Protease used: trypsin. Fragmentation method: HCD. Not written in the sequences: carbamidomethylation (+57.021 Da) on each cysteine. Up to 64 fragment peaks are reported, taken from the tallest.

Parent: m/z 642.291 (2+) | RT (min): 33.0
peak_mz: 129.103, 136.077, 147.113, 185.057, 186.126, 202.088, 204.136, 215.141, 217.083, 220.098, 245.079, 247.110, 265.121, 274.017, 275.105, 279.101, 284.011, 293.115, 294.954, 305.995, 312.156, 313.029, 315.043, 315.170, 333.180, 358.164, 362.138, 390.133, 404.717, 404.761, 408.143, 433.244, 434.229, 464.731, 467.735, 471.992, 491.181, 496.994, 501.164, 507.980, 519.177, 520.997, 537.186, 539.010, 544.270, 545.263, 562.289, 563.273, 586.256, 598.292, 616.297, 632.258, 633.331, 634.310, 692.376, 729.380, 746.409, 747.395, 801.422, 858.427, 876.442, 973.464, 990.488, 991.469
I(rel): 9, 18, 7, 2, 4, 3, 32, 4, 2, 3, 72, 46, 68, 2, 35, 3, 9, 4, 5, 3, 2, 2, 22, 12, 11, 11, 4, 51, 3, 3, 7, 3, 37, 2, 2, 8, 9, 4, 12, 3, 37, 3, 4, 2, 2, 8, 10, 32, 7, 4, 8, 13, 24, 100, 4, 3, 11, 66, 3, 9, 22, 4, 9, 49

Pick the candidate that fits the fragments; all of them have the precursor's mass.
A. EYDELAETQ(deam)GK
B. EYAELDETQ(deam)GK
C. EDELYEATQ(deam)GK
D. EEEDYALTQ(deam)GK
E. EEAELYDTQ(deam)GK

The peptide is EYDELAETQ(deam)GK (A).

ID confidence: almost certain
Peak assignments: 634.31: y6 | 245.08: int(DE) | 265.12: a2 | 747.40: y7 | 390.13: b3-H2O | 991.47: y9 | 434.23: y4 | 519.18: b4-H2O | 275.11: b2-H2O | 563.27: y5 | 204.14: y2 | 876.44: y8 | 136.08: Y immonium | 632.26: b5-H2O | 315.17: y3-H2O | 333.18: y3 | 358.16: int(DEL) | 129.10: y1-H2O | 858.43: y8-H2O | 545.26: y5-H2O | 616.30: y6-H2O | 408.14: b3 | 147.11: y1 | 293.12: b2 | 973.46: y9-H2O | 537.19: b4 | 186.13: y2-H2O | 279.10: int(YD) | 729.38: y7-H2O | 217.08: int(DE-CO)